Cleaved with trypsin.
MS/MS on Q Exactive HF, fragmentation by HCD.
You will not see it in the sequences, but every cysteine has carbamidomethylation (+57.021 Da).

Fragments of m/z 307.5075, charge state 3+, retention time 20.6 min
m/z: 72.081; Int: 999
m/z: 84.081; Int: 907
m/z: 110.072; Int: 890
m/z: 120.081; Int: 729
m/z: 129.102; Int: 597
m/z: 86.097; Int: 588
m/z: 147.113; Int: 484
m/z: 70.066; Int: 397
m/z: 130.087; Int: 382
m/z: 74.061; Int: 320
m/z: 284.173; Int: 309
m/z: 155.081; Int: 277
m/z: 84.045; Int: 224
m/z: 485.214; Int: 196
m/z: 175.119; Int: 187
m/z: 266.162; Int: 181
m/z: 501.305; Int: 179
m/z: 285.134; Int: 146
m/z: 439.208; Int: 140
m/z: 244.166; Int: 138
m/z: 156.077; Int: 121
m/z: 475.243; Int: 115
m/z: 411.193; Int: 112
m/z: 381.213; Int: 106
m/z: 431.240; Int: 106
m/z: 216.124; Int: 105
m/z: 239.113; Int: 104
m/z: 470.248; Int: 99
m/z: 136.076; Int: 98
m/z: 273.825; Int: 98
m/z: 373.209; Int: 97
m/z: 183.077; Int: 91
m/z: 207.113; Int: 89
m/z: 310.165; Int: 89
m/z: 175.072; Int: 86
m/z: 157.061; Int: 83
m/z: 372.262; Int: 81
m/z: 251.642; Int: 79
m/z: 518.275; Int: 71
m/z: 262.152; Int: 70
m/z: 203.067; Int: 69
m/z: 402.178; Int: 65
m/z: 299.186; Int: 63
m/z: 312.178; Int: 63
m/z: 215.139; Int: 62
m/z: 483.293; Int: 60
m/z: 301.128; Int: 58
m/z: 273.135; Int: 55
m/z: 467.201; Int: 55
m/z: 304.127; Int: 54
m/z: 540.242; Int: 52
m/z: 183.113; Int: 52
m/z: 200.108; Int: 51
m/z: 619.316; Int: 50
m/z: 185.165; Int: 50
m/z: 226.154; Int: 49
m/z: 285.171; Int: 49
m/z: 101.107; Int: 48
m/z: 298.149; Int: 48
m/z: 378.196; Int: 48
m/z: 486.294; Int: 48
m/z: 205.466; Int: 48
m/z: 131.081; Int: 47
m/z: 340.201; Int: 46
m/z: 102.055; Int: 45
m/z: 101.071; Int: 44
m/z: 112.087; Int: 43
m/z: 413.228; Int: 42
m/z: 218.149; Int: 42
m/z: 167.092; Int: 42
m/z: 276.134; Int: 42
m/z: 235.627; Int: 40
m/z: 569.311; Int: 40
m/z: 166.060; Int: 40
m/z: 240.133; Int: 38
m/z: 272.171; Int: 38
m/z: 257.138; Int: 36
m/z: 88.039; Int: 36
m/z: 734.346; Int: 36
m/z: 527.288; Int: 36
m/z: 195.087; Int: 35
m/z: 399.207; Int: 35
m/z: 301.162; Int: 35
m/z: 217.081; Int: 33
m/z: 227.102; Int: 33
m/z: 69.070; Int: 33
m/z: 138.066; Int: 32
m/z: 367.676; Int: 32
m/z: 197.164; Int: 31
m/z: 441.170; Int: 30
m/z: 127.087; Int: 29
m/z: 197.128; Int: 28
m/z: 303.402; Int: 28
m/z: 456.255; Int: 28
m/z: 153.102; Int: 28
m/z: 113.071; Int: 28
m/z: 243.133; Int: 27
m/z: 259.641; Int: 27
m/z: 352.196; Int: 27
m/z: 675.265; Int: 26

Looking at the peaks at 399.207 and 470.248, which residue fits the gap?
Peak-to-peak difference 71.041; matches alanine (A), residue mass 71.037.

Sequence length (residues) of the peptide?
Residue count: 8.

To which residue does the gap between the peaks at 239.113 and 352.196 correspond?
Between the peaks lies a gap of 113.083, matching leucine or isoleucine (L/I), for which the residue mass is 113.084.

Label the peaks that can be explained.
y1 +R at 175.119; y2 +S at 262.152; y3 +H at 399.207; y3^2+ at 200.108; y4 +A at 470.248; y4^2+ at 235.627; y5 +V at 569.311; y7^3+ +HL at 273.825; b2 +TH at 239.113; b3 +L at 352.196; a1 at 74.061; immonium V at 72.081; immonium L/I at 86.097; immonium H at 110.072; immonium R-17 at 112.087

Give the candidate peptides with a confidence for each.
THLVAHSR 95%